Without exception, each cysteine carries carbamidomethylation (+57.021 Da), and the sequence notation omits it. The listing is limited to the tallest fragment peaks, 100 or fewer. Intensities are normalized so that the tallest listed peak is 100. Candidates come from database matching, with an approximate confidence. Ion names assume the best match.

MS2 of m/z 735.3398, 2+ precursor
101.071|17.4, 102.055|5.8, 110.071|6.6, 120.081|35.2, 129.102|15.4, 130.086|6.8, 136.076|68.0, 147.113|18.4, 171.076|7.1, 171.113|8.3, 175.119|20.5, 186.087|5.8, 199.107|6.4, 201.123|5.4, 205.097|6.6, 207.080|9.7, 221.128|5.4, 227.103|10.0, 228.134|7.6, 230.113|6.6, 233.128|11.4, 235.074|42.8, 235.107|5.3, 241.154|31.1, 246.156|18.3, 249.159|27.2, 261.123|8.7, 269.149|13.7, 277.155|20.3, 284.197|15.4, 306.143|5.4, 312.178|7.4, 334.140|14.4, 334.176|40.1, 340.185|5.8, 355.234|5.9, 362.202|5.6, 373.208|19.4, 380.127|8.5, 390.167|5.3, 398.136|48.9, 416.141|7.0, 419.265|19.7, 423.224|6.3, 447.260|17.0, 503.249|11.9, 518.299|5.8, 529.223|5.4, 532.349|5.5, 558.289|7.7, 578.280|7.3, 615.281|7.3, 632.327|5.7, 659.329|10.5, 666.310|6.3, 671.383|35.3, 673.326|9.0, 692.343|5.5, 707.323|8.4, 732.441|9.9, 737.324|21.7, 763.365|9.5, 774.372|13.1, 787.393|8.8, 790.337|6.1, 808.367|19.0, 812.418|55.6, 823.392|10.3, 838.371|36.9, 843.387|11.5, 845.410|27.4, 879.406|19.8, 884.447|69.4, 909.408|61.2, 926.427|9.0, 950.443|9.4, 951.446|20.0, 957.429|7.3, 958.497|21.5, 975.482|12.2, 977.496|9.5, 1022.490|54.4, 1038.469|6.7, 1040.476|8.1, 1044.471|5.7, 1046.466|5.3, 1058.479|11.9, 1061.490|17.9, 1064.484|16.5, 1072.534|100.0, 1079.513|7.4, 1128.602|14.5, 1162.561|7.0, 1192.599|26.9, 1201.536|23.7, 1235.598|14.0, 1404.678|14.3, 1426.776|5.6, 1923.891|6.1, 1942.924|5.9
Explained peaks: y1 +K 147.113; y6 812.418; y7 +Y 975.482; y8 +P 1072.534; y9 +Y 1235.598; b2 +M(ox)S 235.074; b3 +Y 398.136; y1-H2O 129.102; y1-NH3 130.086; b2-CH4SO 171.076; b3-CH4SO 334.140; b3-H2O 380.127; a2 207.080; internal-PYE 390.167; internal-PYEL 503.249; internal-PYELY 666.310; internal-PYPYEL 763.365; Imm-E 102.055; Imm-Y 136.076
Plausible peptides:
1) M(ox)SYPYPYELYK [98%]
Mods: oxidation on M1
Precursor error: +4.5 ppm
Bonds covered: 5 of 10

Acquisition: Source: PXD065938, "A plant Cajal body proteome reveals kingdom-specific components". Organism: Nicotiana benthamiana. Conditions of this sample: material: leaf nuclear fractions and isolated Cajal bodies; extract: fluorescence-activated sorted nuclei and particles, crosslink reversed; method: label-free, Orbitrap Exploris 480, top20 HCD; pooled peak list. The proteins underwent trypsin digestion. Multiply charged fragments may be listed at their singly charged m/z, since the data were charge-deconvoluted.